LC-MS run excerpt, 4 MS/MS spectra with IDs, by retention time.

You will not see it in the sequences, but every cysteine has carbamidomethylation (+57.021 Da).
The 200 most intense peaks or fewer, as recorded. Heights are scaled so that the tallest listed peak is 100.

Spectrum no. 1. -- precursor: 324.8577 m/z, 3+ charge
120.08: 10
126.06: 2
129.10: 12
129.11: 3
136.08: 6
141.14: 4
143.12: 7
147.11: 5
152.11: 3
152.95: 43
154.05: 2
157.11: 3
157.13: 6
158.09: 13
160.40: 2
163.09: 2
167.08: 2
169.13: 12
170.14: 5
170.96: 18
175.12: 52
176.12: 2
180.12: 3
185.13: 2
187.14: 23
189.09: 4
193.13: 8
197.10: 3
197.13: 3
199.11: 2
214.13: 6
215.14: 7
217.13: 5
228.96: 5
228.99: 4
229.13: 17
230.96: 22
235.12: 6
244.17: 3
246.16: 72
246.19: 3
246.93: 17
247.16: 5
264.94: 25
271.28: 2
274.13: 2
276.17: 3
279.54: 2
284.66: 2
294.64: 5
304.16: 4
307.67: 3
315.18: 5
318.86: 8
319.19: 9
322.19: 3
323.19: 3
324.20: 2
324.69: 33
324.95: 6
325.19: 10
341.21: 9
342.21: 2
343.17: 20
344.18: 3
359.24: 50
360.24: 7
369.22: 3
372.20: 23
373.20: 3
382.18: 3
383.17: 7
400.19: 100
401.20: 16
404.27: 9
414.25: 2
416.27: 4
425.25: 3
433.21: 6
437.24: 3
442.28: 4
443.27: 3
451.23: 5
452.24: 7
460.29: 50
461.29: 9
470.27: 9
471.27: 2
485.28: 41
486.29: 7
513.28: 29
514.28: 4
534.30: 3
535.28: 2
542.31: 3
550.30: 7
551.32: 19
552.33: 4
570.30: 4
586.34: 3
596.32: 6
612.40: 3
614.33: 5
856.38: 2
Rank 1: RGEGLTLAR
Reliability: 99%
Other possibilities: none found
PTMs: none; Precursor error: +0.0 ppm; Precursor neutral mass: 971.551 Da; Order not shown by the fragments: R1-G2
Labelled peaks:
| m/z | ion |
|---|---|
| 129.11 | a1+ |
| 157.11 | y1-H2O+ |
| 157.13 | int(LA-CO) |
| 158.09 | y1-NH3+ |
| 163.09 | b3-H2O++ |
| 175.12 | y1+ |
| 176.12 | y1+ 13C |
| 180.12 | y3++ |
| 185.13 | int(LA) |
| 187.14 | int(LT-CO) |
| 197.10 | b2-NH3+ |
| 197.13 | int(LT-H2O) |
| 214.13 | b2+ |
| 215.14 | int(LT) |
| 229.13 | y2-NH3+ |
| 246.16 | y2+ |
| 247.16 | y2+ 13C |
| 307.67 | b6++ |
| 315.18 | a3+ |
| 318.86 | precursor-H2O+++ |
| 319.19 | precursor-H2O+++ 13C |
| 343.17 | b3+ |
| 344.18 | b3+ 13C |
| 359.24 | y3+ |
| 360.24 | y3+ 13C |
| 372.20 | a4+ |
| 373.20 | a4+ 13C |
| 382.18 | b4-H2O+ |
| 383.17 | b4-NH3+ |
| 400.19 | b4+ |
| 401.20 | b4+ 13C |
| 442.28 | y4-H2O+ |
| 460.29 | y4+ |
| 461.29 | y4+ 13C |
| 485.28 | a5+ |
| 486.29 | a5+ 13C |
| 513.28 | b5+ |
| 514.28 | b5+ 13C |
| 596.32 | b6-H2O+ |
| 614.33 | b6+ |

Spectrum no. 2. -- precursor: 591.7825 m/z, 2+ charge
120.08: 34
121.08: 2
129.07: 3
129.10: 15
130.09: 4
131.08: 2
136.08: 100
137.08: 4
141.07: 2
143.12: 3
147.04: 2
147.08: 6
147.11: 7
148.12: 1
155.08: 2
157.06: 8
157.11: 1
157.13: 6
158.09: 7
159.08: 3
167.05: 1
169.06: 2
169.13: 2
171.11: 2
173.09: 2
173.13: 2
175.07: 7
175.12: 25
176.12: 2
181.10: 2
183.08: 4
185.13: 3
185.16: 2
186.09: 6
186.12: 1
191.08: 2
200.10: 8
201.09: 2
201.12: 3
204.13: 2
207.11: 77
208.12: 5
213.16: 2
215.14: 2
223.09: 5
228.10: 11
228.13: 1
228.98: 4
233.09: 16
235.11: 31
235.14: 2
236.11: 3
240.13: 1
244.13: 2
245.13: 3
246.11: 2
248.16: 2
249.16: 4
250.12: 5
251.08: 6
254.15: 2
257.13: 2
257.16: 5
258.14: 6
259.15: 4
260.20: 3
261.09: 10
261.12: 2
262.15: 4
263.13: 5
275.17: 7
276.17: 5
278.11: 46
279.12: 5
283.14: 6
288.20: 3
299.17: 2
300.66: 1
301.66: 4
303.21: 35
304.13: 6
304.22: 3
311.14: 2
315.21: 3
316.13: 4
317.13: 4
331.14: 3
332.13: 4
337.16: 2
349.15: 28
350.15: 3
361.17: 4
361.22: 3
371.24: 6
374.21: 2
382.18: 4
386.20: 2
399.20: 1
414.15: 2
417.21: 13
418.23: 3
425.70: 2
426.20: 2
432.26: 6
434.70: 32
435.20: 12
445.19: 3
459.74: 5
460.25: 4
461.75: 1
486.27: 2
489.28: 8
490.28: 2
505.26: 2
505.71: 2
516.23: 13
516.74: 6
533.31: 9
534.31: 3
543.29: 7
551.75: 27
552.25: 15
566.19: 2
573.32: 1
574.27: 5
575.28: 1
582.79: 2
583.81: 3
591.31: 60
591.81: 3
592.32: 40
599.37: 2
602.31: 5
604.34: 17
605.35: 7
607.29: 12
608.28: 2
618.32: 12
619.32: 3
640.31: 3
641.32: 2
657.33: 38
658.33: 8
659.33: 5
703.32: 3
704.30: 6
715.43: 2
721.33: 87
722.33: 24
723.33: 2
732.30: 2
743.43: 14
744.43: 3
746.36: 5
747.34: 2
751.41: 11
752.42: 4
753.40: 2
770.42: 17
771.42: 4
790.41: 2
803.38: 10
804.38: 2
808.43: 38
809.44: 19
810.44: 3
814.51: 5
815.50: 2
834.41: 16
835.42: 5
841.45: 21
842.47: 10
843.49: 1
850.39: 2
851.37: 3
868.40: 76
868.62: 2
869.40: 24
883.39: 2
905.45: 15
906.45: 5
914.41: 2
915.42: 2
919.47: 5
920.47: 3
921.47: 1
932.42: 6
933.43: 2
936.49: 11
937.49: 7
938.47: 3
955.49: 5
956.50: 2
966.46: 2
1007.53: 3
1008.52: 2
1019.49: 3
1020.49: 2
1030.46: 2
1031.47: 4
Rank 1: YNAINGDM(+15.99)IR
Reliability: 99%
Other possibilities: none found
PTMs: oxidation on M8; Precursor error: +0.5 ppm; Precursor neutral mass: 1181.550 Da; Order not shown by the fragments: G6-M8
Labelled peaks:
| m/z | ion |
|---|---|
| 136.08 | imm Y |
| 137.08 | imm Y 13C |
| 157.11 | y1-H2O+ |
| 158.09 | y1-NH3+ |
| 175.12 | y1+ |
| 176.12 | y1+ 13C |
| 250.12 | a2+ |
| 261.09 | b2-NH3+ |
| 278.11 | b2+ |
| 279.12 | b2+ 13C |
| 288.20 | y2+ |
| 299.17 | int(NAI) |
| 331.14 | b3-H2O+ |
| 332.13 | b3-NH3+ |
| 349.15 | b3+ |
| 350.15 | b3+ 13C |
| 361.17 | y6++ |
| 371.24 | y3-CH4SO+ |
| 486.27 | y4-CH4SO+ |
| 543.29 | y5-CH4SO+ |
| 607.29 | y5+ |
| 657.33 | y6-CH4SO+ |
| 658.33 | y6-CH4SO+ 13C |
| 703.32 | y6-H2O+ |
| 704.30 | y6-NH3+ |
| 721.33 | y6+ |
| 722.33 | y6+ 13C |
| 723.33 | y6+ 13C2 |
| 770.42 | y7-CH4SO+ |
| 771.42 | y7-CH4SO+ 13C |
| 834.41 | y7+ |
| 835.42 | y7+ 13C |
| 841.45 | y8-CH4SO+ |
| 905.45 | y8+ |
| 906.45 | y8+ 13C |
| 955.49 | y9-CH4SO+ |
| 956.50 | y9-CH4SO+ 13C |
| 1019.49 | y9+ |

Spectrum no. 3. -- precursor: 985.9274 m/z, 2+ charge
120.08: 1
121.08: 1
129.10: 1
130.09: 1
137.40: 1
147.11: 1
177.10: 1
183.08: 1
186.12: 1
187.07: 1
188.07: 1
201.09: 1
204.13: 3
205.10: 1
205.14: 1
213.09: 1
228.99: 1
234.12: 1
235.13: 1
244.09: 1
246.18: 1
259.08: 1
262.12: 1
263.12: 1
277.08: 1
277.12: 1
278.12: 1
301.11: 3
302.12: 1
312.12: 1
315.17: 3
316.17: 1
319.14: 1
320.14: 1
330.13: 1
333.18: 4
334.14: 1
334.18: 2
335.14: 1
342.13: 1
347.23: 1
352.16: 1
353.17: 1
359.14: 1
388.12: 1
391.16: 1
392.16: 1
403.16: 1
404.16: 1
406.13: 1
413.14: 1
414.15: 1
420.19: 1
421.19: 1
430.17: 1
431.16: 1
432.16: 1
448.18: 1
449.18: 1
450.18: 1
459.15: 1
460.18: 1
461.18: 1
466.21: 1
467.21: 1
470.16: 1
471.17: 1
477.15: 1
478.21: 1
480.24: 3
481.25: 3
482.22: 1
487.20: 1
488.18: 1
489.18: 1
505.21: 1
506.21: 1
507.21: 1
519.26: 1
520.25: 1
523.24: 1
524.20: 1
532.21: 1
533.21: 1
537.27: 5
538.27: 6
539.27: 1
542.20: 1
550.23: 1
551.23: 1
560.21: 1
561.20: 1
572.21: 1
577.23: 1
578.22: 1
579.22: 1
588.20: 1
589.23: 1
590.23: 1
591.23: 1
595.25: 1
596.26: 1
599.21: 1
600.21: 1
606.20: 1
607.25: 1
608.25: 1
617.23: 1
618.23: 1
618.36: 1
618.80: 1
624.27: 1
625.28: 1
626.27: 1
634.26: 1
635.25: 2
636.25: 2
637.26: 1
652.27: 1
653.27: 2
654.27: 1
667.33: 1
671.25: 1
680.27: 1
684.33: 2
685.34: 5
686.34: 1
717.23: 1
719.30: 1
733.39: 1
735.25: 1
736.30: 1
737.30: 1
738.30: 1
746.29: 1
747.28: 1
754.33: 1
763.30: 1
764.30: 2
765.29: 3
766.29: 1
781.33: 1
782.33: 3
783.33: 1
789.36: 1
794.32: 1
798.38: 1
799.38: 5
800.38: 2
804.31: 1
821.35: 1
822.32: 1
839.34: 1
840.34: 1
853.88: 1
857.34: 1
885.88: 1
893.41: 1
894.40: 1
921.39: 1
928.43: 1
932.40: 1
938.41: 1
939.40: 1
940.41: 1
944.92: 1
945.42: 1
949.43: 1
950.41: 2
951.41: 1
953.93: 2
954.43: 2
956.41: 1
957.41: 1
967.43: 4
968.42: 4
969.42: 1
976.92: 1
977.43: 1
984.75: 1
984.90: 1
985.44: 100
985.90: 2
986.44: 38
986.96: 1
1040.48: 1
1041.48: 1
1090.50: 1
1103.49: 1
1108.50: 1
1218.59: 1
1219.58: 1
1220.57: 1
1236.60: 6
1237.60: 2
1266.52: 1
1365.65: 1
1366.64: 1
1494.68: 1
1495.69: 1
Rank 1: EAEM(+15.99)EEPVFCDRDTVK
Reliability: 99%
Other possibilities: none found
PTMs: oxidation on M4; Precursor error: +0.3 ppm; Precursor neutral mass: 1969.840 Da; Order not shown by the fragments: E1-A2, P7-V8, R12-D13
Labelled peaks:
| m/z | ion |
|---|---|
| 120.08 | imm F |
| 121.08 | imm F 13C |
| 129.10 | y1-H2O+ |
| 130.09 | y1-NH3+ |
| 147.11 | y1+ |
| 183.08 | b2-H2O+ |
| 201.09 | b2+ |
| 246.18 | y2+ |
| 312.12 | b3-H2O+ |
| 330.13 | b3+ |
| 347.23 | y3+ |
| 459.15 | b4-H2O+ |
| 588.20 | b5-H2O+ |
| 606.20 | b5+ |
| 618.36 | y5+ |
| 618.80 | y10++ |
| 671.25 | b6-CH4SO+ |
| 717.23 | b6-H2O+ |
| 733.39 | y6+ |
| 735.25 | b6+ |
| 746.29 | b12-H2O++ |
| 804.31 | b13-NH3++ |
| 853.88 | y14-CH4SO++ |
| 885.88 | y14++ |
| 893.41 | y7+ |
| 953.93 | precursor-CH4SO++ |
| 954.43 | precursor-CH4SO++ 13C |
| 976.92 | precursor-H2O++ |
| 977.43 | precursor-H2O++ 13C |
| 1040.48 | y8+ |
| 1041.48 | y8+ 13C |
| 1218.59 | y10-H2O+ |
| 1219.58 | y10-NH3+ |
| 1236.60 | y10+ |
| 1237.60 | y10+ 13C |
| 1365.65 | y11+ |
| 1366.64 | y11+ 13C |
| 1494.68 | y12+ |
| 1495.69 | y12+ 13C |

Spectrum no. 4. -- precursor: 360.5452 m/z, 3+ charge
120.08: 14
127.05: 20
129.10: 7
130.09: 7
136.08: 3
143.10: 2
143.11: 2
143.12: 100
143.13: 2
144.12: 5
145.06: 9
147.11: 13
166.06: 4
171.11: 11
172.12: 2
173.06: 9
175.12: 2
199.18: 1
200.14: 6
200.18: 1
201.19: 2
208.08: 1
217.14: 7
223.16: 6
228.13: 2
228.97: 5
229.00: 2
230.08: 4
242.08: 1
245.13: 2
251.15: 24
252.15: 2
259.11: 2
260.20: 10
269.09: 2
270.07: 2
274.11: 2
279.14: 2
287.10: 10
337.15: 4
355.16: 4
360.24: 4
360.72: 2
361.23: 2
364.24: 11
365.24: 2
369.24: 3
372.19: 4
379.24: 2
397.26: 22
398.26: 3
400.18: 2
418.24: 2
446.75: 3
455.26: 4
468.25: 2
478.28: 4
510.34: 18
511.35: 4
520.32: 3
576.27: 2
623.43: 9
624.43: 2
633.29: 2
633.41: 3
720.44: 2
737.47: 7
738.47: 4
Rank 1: GLGDNLIHLK
Reliability: 99%
Other possibilities: none found
PTMs: none; Precursor error: +0.3 ppm; Precursor neutral mass: 1078.614 Da; Order not shown by the fragments: G1-L2
Labelled peaks:
| m/z | ion |
|---|---|
| 129.10 | y1-H2O+ |
| 130.09 | y1-NH3+ |
| 143.12 | a2+ |
| 144.12 | a2+ 13C |
| 145.06 | int(GD-CO) |
| 147.11 | y1+ |
| 171.11 | b2+ |
| 172.12 | b2+ 13C |
| 173.06 | int(GD) |
| 200.14 | a3+ |
| 223.16 | int(IH-CO) |
| 228.13 | b3+ |
| 230.08 | int(DN) |
| 251.15 | int(IH) |
| 252.15 | int(IH) 13C |
| 260.20 | y2+ |
| 287.10 | int(GDN) |
| 364.24 | int(LIH) |
| 365.24 | int(LIH) 13C |
| 369.24 | y6++ |
| 397.26 | y3+ |
| 398.26 | y3+ 13C |
| 400.18 | int(LGDN) |
| 418.24 | y7-NH3++ |
| 446.75 | y8-NH3++ |
| 455.26 | y8++ |
| 478.28 | int(NLIH) |
| 510.34 | y4+ |
| 511.35 | y4+ 13C |
| 623.43 | y5+ |
| 624.43 | y5+ 13C |
| 720.44 | y6-NH3+ |
| 737.47 | y6+ |
| 738.47 | y6+ 13C |

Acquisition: Conditions of this sample: organism: Metallosphaera javensis; material: whole cells; treatment: none (host monoculture). Proteolytic enzyme: trypsin. The peptide ions were fragmented by HCD; the mass spectrometer was Orbitrap Exploris 480.